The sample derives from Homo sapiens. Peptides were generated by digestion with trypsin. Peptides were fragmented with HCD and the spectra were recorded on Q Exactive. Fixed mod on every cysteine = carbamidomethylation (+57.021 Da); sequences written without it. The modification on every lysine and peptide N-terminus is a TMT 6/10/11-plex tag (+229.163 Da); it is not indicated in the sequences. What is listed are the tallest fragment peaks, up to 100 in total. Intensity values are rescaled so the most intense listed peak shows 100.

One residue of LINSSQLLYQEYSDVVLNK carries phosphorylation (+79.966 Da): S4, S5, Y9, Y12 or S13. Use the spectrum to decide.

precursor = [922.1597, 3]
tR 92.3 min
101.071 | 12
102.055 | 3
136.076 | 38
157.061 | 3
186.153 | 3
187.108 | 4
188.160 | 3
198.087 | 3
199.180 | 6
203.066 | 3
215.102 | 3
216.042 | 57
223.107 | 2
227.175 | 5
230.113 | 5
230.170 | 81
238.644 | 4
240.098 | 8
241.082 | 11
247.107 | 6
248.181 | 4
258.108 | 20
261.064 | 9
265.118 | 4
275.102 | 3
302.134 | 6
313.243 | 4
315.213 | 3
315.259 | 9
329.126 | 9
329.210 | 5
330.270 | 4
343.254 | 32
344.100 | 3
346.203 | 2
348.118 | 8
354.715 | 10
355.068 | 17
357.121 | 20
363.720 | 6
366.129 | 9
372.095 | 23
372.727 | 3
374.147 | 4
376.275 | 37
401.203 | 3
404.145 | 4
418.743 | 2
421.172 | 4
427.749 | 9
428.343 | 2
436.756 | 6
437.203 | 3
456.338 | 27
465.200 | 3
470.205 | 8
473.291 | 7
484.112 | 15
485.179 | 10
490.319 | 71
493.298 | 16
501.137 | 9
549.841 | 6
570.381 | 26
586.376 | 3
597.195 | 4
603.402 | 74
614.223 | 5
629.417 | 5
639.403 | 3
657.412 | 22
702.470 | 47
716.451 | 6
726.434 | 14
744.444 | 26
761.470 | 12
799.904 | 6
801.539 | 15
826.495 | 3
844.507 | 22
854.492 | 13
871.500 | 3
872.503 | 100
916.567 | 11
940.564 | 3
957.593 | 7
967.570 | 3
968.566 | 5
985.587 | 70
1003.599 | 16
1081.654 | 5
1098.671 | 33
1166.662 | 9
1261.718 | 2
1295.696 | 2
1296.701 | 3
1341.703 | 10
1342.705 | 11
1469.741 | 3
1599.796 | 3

The residue carrying it is Y9: LINSSQLLY(ph)QEYSDVVLNK. Agreement with y8 at 1166.662, y9 at 1295.696 and b9 at 1341.703 is found for Y9 but not for Y12. b5 at 744.444, b6 at 872.503 and b8 at 1098.671: consistent with Y9, not with S5. Judged by y7 at 1003.599, y8 at 1166.662 and b9 at 1341.703, the fit is to Y9 and not to S13.

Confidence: 99%
Identified fragments: 101.071 Imm-Q; 102.055 Imm-E; 136.076 Imm-Y; 187.108 internal-DV-28; 199.180 internal-LL-28; 203.066 internal-SD; 215.102 internal-DV; 216.042 Imm-Y(ph); 227.175 internal-LL; 230.113 internal-QE-28; 230.170 cleaved tag; 240.098 internal-QE-18; 258.108 internal-QE; 302.134 internal-SDV; 315.259 a1; 329.126 internal-LY(ph)-28; 343.254 b1; 344.100 internal-Y(ph)Q-28; 348.118 internal-YSD-18; 357.121 internal-LY(ph); 366.129 internal-YSD; 372.095 internal-Y(ph)Q; 376.275 y1; 401.203 internal-SDVV; 421.172 internal-QEY; 428.343 a2; 456.338 b2; 465.200 internal-YSDV; 470.205 internal-LLY(ph); 473.291 y2-17; 485.179 internal-LY(ph)Q; 490.319 y2; 493.298 y7-18^2; 501.137 internal-Y(ph)QE; 570.381 b3; 586.376 y3-17; 603.402 y3; 614.223 internal-LY(ph)QE; 629.417 a4; 639.403 b4-18; 657.412 b4; 702.470 y4; 716.451 a5; 726.434 b5-18; 744.444 b5; 801.539 y5; 844.507 a6; 854.492 b6-18; 872.503 b6; 916.567 y6; 957.593 a7; 967.570 b7-18; 968.566 b7-17; 985.587 b7; 1003.599 y7; 1081.654 b8-17; 1098.671 b8; 1166.662 y8; 1295.696 y9; 1341.703 b9; 1342.705 b9 isotope